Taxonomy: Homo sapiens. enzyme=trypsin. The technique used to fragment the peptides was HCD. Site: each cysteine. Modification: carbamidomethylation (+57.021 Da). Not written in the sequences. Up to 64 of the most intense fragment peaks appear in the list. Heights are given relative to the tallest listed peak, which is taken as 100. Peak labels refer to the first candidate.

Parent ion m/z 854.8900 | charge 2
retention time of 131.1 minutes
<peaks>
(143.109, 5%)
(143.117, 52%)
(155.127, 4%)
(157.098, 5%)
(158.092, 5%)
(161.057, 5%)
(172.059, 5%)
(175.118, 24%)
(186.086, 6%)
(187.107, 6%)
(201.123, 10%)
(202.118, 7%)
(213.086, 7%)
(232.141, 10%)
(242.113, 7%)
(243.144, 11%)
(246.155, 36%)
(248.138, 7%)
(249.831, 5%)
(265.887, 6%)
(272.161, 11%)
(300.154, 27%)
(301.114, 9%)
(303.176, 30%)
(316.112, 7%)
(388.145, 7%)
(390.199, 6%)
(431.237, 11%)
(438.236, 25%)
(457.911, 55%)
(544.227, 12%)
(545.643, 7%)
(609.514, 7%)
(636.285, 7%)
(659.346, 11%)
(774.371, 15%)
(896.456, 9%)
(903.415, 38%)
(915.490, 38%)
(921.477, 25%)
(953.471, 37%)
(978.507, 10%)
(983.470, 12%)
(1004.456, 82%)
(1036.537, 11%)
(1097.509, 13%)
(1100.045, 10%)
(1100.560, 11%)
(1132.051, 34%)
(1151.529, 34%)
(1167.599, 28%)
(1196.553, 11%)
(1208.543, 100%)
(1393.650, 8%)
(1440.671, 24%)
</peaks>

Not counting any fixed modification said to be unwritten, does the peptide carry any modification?
Yes. On the peptide: deamidation on Q9.

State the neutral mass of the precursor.
1707.765 Da, the result of (m/z minus 1.00728) times 2.

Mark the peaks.
  175.118 y1 +R
  232.141 y2 +G
  303.176 y3 +A
  431.237 y4 +Q
  659.346 y6 +DI
  774.371 y7 +D
  903.415 y8 +Q[Deamidated]
  1004.456 y9 +T
  1151.529 y10 +F
  1208.543 y11 +G
  201.123 b2 +LS
  158.092 y1-NH3
  301.114 internal-DGQ
  388.145 internal-SDGQ

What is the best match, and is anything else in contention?
LSDGQGFTQ[Deamidated]DDIQAGR, probability 99%

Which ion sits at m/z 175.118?
Identity of m/z 175.118: y1 - the last residue (R), charge 1+.

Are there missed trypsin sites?
Missed sites: 0.